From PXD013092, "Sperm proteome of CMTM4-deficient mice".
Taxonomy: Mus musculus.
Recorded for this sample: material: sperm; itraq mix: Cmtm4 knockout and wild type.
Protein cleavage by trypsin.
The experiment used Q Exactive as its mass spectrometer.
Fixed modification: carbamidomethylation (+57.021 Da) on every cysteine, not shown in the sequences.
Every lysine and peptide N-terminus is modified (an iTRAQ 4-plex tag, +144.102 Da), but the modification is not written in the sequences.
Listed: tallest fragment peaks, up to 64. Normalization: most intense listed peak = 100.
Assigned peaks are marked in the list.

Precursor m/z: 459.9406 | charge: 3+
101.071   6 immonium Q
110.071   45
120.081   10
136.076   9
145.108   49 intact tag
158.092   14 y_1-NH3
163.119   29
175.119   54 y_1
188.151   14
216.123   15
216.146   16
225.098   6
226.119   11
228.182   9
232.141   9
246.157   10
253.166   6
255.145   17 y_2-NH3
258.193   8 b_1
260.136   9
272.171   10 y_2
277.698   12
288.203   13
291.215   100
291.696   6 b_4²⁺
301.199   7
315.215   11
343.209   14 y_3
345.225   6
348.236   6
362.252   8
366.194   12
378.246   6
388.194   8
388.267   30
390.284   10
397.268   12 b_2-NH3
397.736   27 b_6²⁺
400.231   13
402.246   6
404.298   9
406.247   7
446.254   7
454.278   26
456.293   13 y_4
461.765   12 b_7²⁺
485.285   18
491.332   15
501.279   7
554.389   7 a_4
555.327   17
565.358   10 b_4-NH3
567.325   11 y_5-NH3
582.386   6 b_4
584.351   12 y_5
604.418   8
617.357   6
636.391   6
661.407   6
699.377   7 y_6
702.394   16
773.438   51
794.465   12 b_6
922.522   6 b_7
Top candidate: LRPAPDQLAPR
Probability: 0.99
PTMs: only the fixed ones
Calculated monoisotopic mass: 1376.8010 Da
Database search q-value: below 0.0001
Order not fixed by the main ion series: R2-A4